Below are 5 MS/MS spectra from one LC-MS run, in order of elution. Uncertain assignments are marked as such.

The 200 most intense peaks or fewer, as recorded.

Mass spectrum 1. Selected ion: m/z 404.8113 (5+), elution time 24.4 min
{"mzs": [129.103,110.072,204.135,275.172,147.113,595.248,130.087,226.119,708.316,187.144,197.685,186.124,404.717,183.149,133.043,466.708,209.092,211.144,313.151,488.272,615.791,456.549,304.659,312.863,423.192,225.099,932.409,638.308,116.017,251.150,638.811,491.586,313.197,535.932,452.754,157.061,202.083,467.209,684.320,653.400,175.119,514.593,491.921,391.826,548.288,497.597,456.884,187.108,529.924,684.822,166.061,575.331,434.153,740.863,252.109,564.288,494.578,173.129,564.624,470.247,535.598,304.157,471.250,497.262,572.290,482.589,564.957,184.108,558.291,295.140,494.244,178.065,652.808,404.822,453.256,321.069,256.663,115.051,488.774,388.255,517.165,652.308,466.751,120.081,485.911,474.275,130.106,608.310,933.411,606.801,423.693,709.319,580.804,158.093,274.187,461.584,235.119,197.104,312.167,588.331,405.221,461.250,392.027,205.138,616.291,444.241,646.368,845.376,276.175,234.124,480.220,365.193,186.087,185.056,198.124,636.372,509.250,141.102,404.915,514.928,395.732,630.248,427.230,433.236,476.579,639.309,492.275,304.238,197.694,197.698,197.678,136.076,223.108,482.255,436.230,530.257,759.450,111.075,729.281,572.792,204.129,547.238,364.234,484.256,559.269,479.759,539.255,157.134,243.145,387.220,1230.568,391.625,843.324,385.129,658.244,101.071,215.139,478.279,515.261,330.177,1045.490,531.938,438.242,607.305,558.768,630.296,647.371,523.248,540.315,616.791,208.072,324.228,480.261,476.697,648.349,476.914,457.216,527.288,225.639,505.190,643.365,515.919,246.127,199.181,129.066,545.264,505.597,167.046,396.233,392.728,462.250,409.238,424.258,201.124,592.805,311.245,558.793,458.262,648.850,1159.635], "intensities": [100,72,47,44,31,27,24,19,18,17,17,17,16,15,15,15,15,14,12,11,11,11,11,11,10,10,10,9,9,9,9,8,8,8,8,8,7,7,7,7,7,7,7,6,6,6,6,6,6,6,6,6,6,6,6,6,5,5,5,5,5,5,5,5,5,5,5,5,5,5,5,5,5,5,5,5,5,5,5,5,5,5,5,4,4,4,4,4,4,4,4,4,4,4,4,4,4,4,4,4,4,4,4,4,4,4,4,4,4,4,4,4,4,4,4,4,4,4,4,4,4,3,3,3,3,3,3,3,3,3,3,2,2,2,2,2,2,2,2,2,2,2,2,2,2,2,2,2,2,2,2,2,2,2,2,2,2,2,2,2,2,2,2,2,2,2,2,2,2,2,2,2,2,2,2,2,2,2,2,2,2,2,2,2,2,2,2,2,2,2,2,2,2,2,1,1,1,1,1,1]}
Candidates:
1) SNKPIIHNAISHC[+57.0215]C[+57.0215]LAGK, probability 0.99
PTMs: carbamidomethylation on C13 and carbamidomethylation on C14; Calculated mass: 2019.0142 Da; Precursor mass error: +2.9 ppm; Matched intensity: 61%; Observed mass: 2019.020 Da
Peak labels:
  147.113 y1 +K
  204.135 y2 +G
  275.172 y3 +A
  388.255 y4 +L
  548.288 y5 +C[+57.0215]
  708.316 y6 +C[+57.0215]
  845.376 y7 +H
  423.192 y7^2
  932.409 y8 +S
  466.708 y8^2
  1045.490 y9 +I
  523.248 y9^2
  558.768 y10^2 +A
  1230.568 y11 +N
  615.791 y11^2
  684.320 y12^2 +H
  456.549 y12^3
  740.863 y13^2 +I
  494.244 y13^3
  531.938 y14^3 +I
  564.288 y15^3 +P
  202.083 b2 +SN
  330.177 b3 +K
  427.230 b4 +P
  540.315 b5 +I
  653.400 b6 +I
  395.732 b7^2 +H
  452.754 b8^2 +N
  488.272 b9^2 +A
  588.331 b11^2 +IS
  438.242 b12^3 +H
  491.586 b13^3 +C[+57.0215]
  129.103 y1-H2O
  130.087 y1-NH3
  186.124 y2-H2O
  187.108 y2-NH3
  185.056 b2-NH3
  312.167 b3-H2O
  313.151 b3-NH3
  636.372 b6-NH3
  387.220 b7-NH3^2
  444.241 b8-NH3^2
  479.759 b9-NH3^2
  648.349 b12-NH3^2
  101.071 int. AG-CO
  129.066 int. AG
  158.093 int. NA-CO
  173.129 int. IS-CO
  183.149 int. PI-CO
  186.087 int. NA
  197.104 int. SH-CO
  201.124 int. IS
  211.144 int. PI
  225.099 int. SH
  243.145 int. NK
  251.150 int. IH
  252.109 int. HN
  321.069 int. C[+57.0215]C[+57.0215]
  324.228 int. PII
  364.234 int. IIH
  365.193 int. IHN
  385.129 int. SHC[+57.0215]
  434.153 int. C[+57.0215]C[+57.0215]L
  436.230 int. IHNA
  478.279 int. IIHN
  505.190 int. C[+57.0215]C[+57.0215]LA
  575.331 int. PIIHN
  646.368 int. PIIHNA
  110.072 imm(H)
  133.043 imm(C(cam))
  111.075 imm(H)+i
  130.106 y1-H2O+i
  205.138 y2+i
  276.175 y3+i
  396.233 b7^2+i
  423.693 y7^2+i
  453.256 b8^2+i
  456.884 y12^3+i
  457.216 y12^3+2i
  467.209 y8^2+i
  480.261 b9-NH3^2+i
  488.774 b9^2+i
  491.921 b13^3+i
  494.578 y13^3+i
  559.269 y10^2+i
  564.624 y15^3+i
  564.957 y15^3+2i
  616.291 y11^2+i
  616.791 y11^2+2i
  647.371 int. PIIHNA+i
  648.850 b12-NH3^2+i
  684.822 y12^2+i
  709.319 y6+i
  933.411 y8+i

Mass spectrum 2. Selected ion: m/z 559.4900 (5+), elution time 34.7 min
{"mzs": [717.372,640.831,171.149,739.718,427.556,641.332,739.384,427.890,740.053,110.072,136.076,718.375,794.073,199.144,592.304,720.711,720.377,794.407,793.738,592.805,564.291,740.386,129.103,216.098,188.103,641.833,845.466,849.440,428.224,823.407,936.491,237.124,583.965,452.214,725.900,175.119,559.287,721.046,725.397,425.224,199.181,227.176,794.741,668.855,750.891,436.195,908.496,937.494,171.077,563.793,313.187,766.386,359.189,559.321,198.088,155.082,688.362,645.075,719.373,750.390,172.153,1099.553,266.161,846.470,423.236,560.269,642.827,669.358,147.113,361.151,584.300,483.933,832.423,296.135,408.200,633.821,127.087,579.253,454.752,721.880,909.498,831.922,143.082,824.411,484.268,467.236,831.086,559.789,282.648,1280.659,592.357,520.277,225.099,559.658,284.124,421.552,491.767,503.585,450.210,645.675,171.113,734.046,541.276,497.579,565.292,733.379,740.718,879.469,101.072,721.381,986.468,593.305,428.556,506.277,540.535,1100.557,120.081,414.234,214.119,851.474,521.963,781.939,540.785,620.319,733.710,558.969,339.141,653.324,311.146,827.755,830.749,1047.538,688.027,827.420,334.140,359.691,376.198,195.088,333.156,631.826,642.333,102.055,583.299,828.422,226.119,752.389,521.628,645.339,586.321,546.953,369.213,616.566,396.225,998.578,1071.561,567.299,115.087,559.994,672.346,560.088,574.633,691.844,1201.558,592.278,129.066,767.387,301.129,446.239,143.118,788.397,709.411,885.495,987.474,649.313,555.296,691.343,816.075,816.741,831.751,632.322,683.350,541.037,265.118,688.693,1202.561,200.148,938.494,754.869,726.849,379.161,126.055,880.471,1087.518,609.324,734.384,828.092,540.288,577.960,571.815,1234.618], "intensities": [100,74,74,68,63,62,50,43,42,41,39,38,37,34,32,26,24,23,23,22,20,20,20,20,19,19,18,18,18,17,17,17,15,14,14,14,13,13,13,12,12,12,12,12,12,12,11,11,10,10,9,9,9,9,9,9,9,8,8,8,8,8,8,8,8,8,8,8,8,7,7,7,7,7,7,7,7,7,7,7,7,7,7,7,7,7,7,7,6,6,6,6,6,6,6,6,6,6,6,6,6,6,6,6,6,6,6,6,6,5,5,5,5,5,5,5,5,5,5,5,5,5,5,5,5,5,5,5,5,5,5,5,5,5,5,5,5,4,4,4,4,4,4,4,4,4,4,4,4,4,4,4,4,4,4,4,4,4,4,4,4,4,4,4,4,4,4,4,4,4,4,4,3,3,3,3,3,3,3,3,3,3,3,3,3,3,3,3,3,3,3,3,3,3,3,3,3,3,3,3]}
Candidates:
1) VVNTYGPQ[+0.9840]TRPEGIPGSGHKPNSMLR, probability 0.65
2) VVNTYGPQTRPEGIPGSGHKPNSMLR picked at isotope +1, probability 0.25
3) VVN[+0.9840]TYGPQTRPEGIPGSGHKPNSMLR, probability 0.05
Observed mass: 2792.414 Da
Peak labels for the leading candidate:
  175.119 y1 +R
  506.277 y4 +SML
  620.319 y5 +N
  717.372 y6 +P
  359.189 y6^2
  845.466 y7 +K
  423.236 y7^2
  491.767 y8^2 +H
  520.277 y9^2 +G
  563.793 y10^2 +S
  376.198 y10^3
  592.304 y11^2 +G
  1280.659 y12 +P
  640.831 y12^2
  427.556 y12^3
  645.339 y18^3
  794.073 y22^3
  199.144 b2 +VV
  313.187 b3 +N
  414.234 b4 +T
  583.299 y11-H2O^2
  631.826 y12-H2O^2
  396.225 b4-H2O
  1099.553 b10-H2O
  691.844 b13-H2O^2
  171.149 a2
  127.087 int. GP-CO
  143.118 int. GI-CO
  155.082 int. GP
  171.113 int. GI
  188.103 int. NT-CO
  195.088 int. GH
  198.088 int. NT-H2O
  214.119 int. VN
  216.098 int. NT
  237.124 int. TY-CO
  265.118 int. TY
  266.161 int. HK
  284.124 int. GPQ[+0.9840]
  339.141 int. GSGH
  361.151 int. NTY-H2O
  379.161 int. NTY
  436.195 int. PGSGH
  564.291 int. PGSGHK
  102.055 imm(E)
  110.072 imm(H)
  136.076 imm(Y)
  172.153 a2+i
  200.148 b2+i
  359.691 y6^2+i
  427.890 y12^3+i
  428.224 y12^3+2i
  428.556 y12^3+3i
  565.292 int. PGSGHK+i
  592.805 y11^2+i
  593.305 y11^2+2i
  632.322 y12-H2O^2+i
  641.332 y12^2+i
  641.833 y12^2+2i
  642.333 y12^2+3i
  645.675 y18^3+i
  718.375 y6+i
  719.373 y6+2i
  794.407 y22^3+i
  794.741 y22^3+2i
  846.470 y7+i
  1100.557 b10-H2O+i

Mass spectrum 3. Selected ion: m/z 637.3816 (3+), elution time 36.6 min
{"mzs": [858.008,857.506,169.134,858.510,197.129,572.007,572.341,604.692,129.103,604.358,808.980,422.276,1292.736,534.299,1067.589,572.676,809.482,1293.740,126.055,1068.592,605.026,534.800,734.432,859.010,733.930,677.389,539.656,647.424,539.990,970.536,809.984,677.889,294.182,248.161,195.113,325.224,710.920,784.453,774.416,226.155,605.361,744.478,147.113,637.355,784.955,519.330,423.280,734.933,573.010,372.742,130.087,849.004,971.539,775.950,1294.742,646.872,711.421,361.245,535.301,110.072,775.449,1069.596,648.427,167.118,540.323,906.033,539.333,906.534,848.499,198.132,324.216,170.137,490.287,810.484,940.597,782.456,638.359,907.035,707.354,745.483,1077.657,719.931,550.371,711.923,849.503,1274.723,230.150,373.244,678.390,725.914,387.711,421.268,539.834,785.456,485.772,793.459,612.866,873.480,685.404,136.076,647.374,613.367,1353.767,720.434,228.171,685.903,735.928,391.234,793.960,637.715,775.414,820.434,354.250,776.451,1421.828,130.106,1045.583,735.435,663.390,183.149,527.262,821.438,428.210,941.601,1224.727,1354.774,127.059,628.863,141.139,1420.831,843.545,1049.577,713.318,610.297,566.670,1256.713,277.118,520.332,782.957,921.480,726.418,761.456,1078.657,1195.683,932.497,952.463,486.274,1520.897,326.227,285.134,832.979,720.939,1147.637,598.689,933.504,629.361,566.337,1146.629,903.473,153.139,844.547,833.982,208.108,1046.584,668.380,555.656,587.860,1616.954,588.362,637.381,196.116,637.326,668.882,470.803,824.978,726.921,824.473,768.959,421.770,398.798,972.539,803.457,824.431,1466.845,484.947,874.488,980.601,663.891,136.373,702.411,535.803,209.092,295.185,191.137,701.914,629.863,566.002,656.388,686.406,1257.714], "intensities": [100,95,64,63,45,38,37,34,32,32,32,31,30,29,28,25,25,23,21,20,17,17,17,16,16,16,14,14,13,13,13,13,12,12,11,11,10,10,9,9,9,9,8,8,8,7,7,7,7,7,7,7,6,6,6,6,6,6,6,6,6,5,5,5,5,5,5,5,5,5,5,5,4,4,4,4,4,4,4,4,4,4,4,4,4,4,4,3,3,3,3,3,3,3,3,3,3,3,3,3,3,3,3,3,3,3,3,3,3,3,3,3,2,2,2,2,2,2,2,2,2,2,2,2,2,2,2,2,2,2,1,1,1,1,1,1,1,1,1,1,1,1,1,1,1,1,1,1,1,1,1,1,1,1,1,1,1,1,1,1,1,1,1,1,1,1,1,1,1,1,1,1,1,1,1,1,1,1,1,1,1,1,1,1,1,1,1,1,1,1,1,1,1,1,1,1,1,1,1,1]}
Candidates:
1) VPPPVKPKPPVHFEITK, probability 0.99
PTMs: none; Calculated mass: 1909.1189 Da; Precursor mass error: +2.1 ppm; Matched intensity: 80%; Observed mass: 1909.123 Da
Peak labels:
  147.113 y1 +K
  248.161 y2 +T
  361.245 y3 +I
  490.287 y4 +E
  774.416 y6 +HF
  387.711 y6^2
  873.480 y7 +V
  970.536 y8 +P
  485.772 y8^2
  1067.589 y9 +P
  534.299 y9^2
  1195.683 y10 +K
  1292.736 y11 +P
  646.872 y11^2
  1616.954 y14 +PVK
  808.980 y14^2
  539.656 y14^3
  857.506 y15^2 +P
  572.007 y15^3
  906.033 y16^2 +P
  604.358 y16^3
  197.129 b2 +VP
  294.182 b3 +P
  391.234 b4 +P
  843.545 b8
  422.276 b8^2
  940.597 b9 +P
  470.803 b9^2
  519.330 b10^2 +P
  710.920 b13^2 +VHF
  775.449 b14^2 +E
  129.103 y1-H2O
  130.087 y1-NH3
  230.150 y2-H2O
  1049.577 y9-H2O
  1274.723 y11-H2O
  848.499 y15-H2O^2
  702.411 b13-NH3^2
  169.134 a2
  637.381 parent^3
  167.118 int. PP-CO
  195.113 int. PP
  226.155 int. KP
  228.171 int. VK
  277.118 int. FE
  285.134 int. HF
  325.224 int. PVK
  354.250 int. KPK
  527.262 int. HFEI
  550.371 int. PVKPK
  610.297 int. PVHFE
  647.424 int. PPVKPK
  656.388 int. PKPPVH
  707.354 int. PPVHFE
  110.072 imm(H)
  130.106 y1-H2O+i
  170.137 a2+i
  196.116 int. PP+i
  198.132 b2+i
  295.185 b3+i
  326.227 int. PVK+i
  486.274 y8^2+i
  534.800 y9^2+i
  535.301 y9^2+2i
  535.803 y9^2+3i
  539.990 y14^3+i
  540.323 y14^3+2i
  572.341 y15^3+i
  572.676 y15^3+2i
  573.010 y15^3+3i
  604.692 y16^3+i
  605.026 y16^3+2i
  605.361 y16^3+3i
  647.374 y11^2+i
  648.427 int. PPVKPK+i
  711.421 b13^2+i
  711.923 b13^2+2i
  775.414 y6+i
  775.950 b14^2+i
  776.451 b14^2+2i
  809.482 y14^2+i
  809.984 y14^2+2i
  810.484 y14^2+3i
  844.547 b8+i
  849.004 y15-H2O^2+i
  849.503 y15-H2O^2+2i
  858.008 y15^2+i
  858.510 y15^2+2i
  859.010 y15^2+3i
  874.488 y7+i
  906.534 y16^2+i
  907.035 y16^2+2i
  941.601 b9+i
  971.539 y8+i
  972.539 y8+2i
  1068.592 y9+i
  1069.596 y9+2i
  1293.740 y11+i
  1294.742 y11+2i

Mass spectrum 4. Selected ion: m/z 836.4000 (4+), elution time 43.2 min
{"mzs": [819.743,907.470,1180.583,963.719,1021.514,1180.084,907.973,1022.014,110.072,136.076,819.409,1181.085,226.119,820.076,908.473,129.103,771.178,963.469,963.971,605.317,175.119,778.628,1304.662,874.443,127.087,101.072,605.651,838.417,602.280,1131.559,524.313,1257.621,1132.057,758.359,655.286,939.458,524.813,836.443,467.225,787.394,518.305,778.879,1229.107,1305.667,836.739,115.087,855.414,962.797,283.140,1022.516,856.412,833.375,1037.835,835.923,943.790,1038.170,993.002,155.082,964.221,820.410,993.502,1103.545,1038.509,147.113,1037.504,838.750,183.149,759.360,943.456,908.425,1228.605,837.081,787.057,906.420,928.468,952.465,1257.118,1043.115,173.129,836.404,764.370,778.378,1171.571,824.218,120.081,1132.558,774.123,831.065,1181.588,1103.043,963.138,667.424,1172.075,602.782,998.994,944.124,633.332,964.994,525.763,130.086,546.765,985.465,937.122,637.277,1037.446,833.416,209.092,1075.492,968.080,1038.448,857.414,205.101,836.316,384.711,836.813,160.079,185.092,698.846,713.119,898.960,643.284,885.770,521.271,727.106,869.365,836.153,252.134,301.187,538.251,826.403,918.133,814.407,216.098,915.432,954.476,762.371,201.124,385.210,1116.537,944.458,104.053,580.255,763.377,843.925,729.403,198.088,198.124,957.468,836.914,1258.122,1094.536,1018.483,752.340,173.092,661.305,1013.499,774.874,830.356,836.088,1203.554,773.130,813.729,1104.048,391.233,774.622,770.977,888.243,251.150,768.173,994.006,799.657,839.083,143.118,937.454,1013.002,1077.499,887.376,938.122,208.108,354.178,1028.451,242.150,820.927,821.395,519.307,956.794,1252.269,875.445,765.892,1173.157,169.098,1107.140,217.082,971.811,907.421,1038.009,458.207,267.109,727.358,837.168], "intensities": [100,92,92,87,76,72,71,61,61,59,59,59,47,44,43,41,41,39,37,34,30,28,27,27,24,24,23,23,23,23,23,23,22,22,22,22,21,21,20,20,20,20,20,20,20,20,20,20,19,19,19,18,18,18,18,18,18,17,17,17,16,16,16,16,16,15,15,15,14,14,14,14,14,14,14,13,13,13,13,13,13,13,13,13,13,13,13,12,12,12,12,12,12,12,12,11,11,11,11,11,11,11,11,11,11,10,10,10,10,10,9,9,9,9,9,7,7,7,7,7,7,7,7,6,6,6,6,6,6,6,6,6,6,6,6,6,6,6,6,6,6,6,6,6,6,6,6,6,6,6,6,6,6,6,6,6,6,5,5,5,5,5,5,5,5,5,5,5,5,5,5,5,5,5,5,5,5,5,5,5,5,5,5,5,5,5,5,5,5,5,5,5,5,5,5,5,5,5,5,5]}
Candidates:
1) MTPQGPSMGPPGYGGNPSVRPGLAQSGMDQSRK, probability 0.90
PTMs: none; Calculated mass: 3341.5703 Da; Precursor mass error: +0.2 ppm; Matched intensity: 53%; Observed mass: 3341.571 Da
Peak labels:
  147.113 y1 +K
  518.305 y4 +QSR
  633.332 y5 +D
  764.370 y6 +M
  821.395 y7 +G
  908.425 y8 +S
  765.892 y14^2
  907.470 y17^2 +PSV
  605.317 y17^3
  993.002 y19^2 +GN
  1021.514 y20^2 +G
  1103.043 y21^2 +Y
  1131.559 y22^2 +G
  1180.084 y23^2 +P
  787.057 y23^3
  1228.605 y24^2 +P
  819.409 y24^3
  1257.118 y25^2 +G
  838.417 y25^3
  943.456 y28^3 +PSM
  1037.504 y31^3 +PQG
  778.378 y31^4
  458.207 b4
  830.356 b8
  887.376 b9 +G
  129.103 y1-H2O
  130.086 y1-NH3
  1018.483 y9-H2O
  898.960 y17-NH3^2
  1013.002 y20-NH3^2
  1094.536 y21-NH3^2
  1171.571 y23-NH3^2
  869.365 b9-H2O
  205.101 a2
  836.404 parent^4
  242.150 int. GLA
  252.134 int. GPP
  283.140 int. PQG
  467.225 int. PQGPS
  101.072 imm(Q)
  104.053 imm(M)
  136.076 imm(Y)
  519.307 y4+i
  605.651 y17^3+i
  778.628 y31^4+i
  778.879 y31^4+2i
  787.394 y23^3+i
  819.743 y24^3+i
  820.076 y24^3+2i
  820.410 y24^3+3i
  838.750 y25^3+i
  839.083 y25^3+2i
  907.973 y17^2+i
  908.473 y17^2+2i
  943.790 y28^3+i
  944.124 y28^3+2i
  944.458 y28^3+3i
  993.502 y19^2+i
  994.006 y19^2+2i
  1013.499 y20-NH3^2+i
  1022.014 y20^2+i
  1022.516 y20^2+2i
  1037.835 y31^3+i
  1038.170 y31^3+2i
  1038.509 y31^3+3i
  1103.545 y21^2+i
  1104.048 y21^2+2i
  1132.057 y22^2+i
  1132.558 y22^2+2i
  1172.075 y23-NH3^2+i
  1180.583 y23^2+i
  1181.085 y23^2+2i
  1181.588 y23^2+3i
  1229.107 y24^2+i
  1257.621 y25^2+i
  1258.122 y25^2+2i

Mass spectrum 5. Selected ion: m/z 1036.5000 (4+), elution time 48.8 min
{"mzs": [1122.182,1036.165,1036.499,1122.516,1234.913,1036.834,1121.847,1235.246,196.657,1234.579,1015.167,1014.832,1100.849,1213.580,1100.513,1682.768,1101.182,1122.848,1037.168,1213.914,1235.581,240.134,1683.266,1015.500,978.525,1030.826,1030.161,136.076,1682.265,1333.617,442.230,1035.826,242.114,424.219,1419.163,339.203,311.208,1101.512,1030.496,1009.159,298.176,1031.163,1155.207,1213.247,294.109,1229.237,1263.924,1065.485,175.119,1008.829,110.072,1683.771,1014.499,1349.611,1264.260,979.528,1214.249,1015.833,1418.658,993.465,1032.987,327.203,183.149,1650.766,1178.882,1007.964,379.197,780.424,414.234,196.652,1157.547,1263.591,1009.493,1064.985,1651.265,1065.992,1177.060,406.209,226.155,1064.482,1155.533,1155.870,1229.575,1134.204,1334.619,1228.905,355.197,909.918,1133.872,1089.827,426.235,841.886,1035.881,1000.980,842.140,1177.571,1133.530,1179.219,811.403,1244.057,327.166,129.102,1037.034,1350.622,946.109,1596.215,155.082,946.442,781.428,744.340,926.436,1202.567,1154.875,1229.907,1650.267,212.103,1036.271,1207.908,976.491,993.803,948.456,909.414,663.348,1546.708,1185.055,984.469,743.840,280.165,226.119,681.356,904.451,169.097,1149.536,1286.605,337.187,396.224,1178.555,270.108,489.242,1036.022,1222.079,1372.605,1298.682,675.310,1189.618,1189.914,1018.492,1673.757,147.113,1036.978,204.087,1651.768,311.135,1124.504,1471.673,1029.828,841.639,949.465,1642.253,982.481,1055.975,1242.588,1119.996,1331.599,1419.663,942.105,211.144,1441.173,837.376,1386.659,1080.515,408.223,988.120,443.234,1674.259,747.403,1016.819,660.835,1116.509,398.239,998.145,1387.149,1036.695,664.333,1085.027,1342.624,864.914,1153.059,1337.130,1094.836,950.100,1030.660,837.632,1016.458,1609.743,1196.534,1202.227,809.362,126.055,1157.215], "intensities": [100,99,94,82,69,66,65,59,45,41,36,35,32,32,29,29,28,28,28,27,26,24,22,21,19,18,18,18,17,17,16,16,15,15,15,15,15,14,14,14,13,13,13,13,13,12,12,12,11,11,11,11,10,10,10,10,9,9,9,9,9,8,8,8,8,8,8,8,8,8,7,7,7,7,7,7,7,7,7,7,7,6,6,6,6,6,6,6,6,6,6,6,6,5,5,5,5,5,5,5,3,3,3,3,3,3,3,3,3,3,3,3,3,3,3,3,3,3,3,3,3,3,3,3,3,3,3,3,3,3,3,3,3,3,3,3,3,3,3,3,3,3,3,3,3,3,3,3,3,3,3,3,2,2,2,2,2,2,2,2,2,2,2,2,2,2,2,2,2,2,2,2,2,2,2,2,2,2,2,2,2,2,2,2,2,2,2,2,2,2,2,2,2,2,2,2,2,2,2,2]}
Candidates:
1) SGPLSPAAVPGNQMPPRPPSGQSDSIMHPSM[+15.9949]NQSSIAQDR, probability 0.85
PTMs: oxidation on M31; Calculated mass: 4141.9368 Da; Precursor mass error: +8.2 ppm; Matched intensity: 42%; Observed mass: 4141.971 Da
Peak labels:
  175.119 y1 +R
  489.242 y4 +AQD
  904.451 y8
  1018.492 y9 +N
  1349.611 y12 +PSM[+15.9949]
  675.310 y12^2
  743.840 y13^2 +H
  809.362 y14^2 +M
  909.414 y16^2 +SI
  1418.658 y26^2
  946.109 y26^3
  1682.265 y31^2
  1121.847 y31^3
  1154.875 y32^3 +V
  1178.555 y33^3 +A
  1202.227 y34^3 +A
  1234.579 y35^3 +P
  1263.591 y36^3 +S
  242.114 b3 +SGP
  355.197 b4 +L
  442.230 b5 +S
  681.356 b8 +PAA
  780.424 b9 +V
  1080.515 b32^3
  1242.588 b37^3
  1331.599 y12-H2O
  1386.659 y26-CH4SO^2
  1596.215 y29-H2O^2
  1650.267 y31-CH4SO^2
  1673.757 y31-NH3^2
  337.187 b4-H2O
  424.219 b5-H2O
  663.348 b8-H2O
  327.203 a4
  414.234 a5
  240.134 int. PAA
  280.165 int. PLS-H2O
  298.176 int. PLS
  327.166 int. SPAA
  339.203 int. PAAV
  110.072 imm(H)
  443.234 b5+i
  744.340 y13^2+i
  781.428 b9+i
  909.918 y16^2+i
  946.442 y26^3+i
  1122.182 y31^3+i
  1122.516 y31^3+2i
  1122.848 y31^3+3i
  1178.882 y33^3+i
  1179.219 y33^3+2i
  1202.567 y34^3+i
  1234.913 y35^3+i
  1235.246 y35^3+2i
  1235.581 y35^3+3i
  1263.924 y36^3+i
  1264.260 y36^3+2i
  1350.622 y12+i
  1387.149 y26-CH4SO^2+i
  1419.163 y26^2+i
  1419.663 y26^2+2i
  1650.766 y31-CH4SO^2+i
  1651.265 y31-CH4SO^2+2i
  1651.768 y31-CH4SO^2+3i
  1674.259 y31-NH3^2+i
  1682.768 y31^2+i
  1683.266 y31^2+2i
  1683.771 y31^2+3i

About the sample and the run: Sample origin: Homo sapiens. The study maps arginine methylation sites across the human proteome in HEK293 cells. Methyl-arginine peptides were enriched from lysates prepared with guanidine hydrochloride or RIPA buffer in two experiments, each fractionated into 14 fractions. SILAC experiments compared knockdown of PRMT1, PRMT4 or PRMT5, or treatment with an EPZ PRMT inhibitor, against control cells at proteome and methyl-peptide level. The sample: strain: HEK293; material: cells; fraction: 04. Digestion enzyme: trypsin. For these spectra the fragmentation method was HCD.